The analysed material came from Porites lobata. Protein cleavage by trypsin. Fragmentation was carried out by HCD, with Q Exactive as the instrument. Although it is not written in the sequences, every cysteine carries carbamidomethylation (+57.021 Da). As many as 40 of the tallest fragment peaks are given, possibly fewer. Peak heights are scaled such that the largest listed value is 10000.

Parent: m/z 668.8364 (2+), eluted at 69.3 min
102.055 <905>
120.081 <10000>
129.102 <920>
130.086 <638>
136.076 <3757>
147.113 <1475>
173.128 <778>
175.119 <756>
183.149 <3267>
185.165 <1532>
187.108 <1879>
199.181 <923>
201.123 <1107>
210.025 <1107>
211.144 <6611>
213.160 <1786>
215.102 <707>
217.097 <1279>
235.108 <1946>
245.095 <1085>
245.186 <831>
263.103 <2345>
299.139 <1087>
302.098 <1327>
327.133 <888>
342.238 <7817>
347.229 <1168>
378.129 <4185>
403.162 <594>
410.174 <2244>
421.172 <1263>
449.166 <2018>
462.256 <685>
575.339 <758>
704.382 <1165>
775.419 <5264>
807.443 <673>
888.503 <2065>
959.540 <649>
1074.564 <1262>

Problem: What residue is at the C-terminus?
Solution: Lysine, i.e. K.

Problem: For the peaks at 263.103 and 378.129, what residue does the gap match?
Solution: The gap amounts to 115.026; the matching residue is aspartate (D) at residue mass 115.027.

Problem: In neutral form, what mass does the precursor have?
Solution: 1335.658 Da, where the mass equals 2 times (m/z − 1.00728).

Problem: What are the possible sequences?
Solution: FDDAIAELDSLK
Certainty: very strong, 99%
Other possibilities: -

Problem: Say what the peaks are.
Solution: 102.055 (imm E) | 120.081 (imm F) | 129.102 (y1-H2O) | 130.086 (y1-NH3) | 147.113 (y1) | 173.128 (int SL-CO) | 201.123 (int SL) | 235.108 (a2) | 245.095 (b2-H2O) | 263.103 (b2) | 302.098 (int DDA) | 347.229 (y3) | 378.129 (b3) | 421.172 (a4) | 449.166 (b4) | 462.256 (y4) | 575.339 (y5) | 704.382 (y6) | 775.419 (y7) | 888.503 (y8) | 959.540 (y9) | 1074.564 (y10)

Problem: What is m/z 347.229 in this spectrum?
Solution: The peak at m/z 347.229 is assigned to y3, which represents the last 3 residues (SLK), charge 1+.

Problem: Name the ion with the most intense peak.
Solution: For m/z 120.081, the assignment is imm F: the immonium ion of phenylalanine.